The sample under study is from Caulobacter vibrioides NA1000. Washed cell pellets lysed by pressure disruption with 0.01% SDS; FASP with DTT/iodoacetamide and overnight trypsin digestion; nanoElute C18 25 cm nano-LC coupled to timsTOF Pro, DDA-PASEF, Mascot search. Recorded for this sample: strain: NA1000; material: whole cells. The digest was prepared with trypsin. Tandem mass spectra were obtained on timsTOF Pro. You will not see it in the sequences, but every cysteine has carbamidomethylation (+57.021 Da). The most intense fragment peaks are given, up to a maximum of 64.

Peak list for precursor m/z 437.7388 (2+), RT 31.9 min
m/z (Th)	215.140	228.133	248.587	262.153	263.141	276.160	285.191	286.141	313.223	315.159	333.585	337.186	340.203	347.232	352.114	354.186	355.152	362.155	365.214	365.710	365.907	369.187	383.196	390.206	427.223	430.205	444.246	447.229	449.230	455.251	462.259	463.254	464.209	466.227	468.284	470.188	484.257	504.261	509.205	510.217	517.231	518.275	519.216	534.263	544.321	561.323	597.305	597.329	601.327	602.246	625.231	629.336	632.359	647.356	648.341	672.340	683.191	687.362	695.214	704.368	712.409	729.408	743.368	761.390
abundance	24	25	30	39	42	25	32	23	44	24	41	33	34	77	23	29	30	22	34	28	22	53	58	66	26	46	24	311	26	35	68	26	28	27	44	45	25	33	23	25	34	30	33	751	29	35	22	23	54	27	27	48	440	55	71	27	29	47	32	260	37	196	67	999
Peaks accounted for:
mz,ion
228.133,b3
262.153,y2
390.206,y4
430.205,y5-NH3
447.229,y5
517.231,y6-NH3
534.263,y6
629.336,y7-H2O
647.356,y7
704.368,y8
743.368,y9-H2O
761.390,y9
Proposed peptides:
1. LGGLSGGASR [99%]
Elemental formula: C35H63N13O13 | Theoretical neutral mass: 873.4668 Da | Mass error: -4.3 ppm | Matched intensity: 54% | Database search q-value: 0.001 | Measured neutral mass: 873.463 Da | Termini: one end was not made by the enzyme